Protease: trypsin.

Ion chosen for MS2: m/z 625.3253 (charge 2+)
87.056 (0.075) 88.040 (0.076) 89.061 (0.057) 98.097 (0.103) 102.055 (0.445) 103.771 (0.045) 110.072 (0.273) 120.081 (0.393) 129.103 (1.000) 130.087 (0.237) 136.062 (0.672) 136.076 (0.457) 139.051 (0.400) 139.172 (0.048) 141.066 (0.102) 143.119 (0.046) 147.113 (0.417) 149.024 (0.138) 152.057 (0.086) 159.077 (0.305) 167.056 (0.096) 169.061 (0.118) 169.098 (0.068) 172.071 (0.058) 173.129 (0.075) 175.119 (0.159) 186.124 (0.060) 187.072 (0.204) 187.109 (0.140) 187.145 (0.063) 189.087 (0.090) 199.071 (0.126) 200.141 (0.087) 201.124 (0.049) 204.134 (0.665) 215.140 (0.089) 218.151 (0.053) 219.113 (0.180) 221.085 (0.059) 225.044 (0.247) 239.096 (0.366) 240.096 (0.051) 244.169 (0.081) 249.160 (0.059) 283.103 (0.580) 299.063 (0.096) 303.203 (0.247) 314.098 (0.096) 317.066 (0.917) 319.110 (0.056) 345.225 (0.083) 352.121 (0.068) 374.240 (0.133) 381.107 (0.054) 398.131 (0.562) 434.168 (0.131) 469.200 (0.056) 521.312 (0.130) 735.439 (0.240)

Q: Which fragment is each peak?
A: imm(N) at 87.056, imm(D) at 88.040, a1 at 102.055, imm(F) at 120.081, y1-H2O at 129.103, y1-NH3 at 130.087, y1 at 147.113, a2 at 159.077, b2-H2O at 169.061, y2-H2O at 186.124, b2 at 187.072, y2-NH3 at 187.109, y2 at 204.134, b3-H2O at 283.103, y3 at 303.203, y4 at 374.240, b4-H2O at 398.131, y5 at 521.312, y7 at 735.439

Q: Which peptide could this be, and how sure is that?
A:
- EGNDVTLFAVGK - firm, 99%

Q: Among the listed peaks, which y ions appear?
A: y1, y2, y3, y4, y5 and y7.

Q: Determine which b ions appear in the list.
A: b2.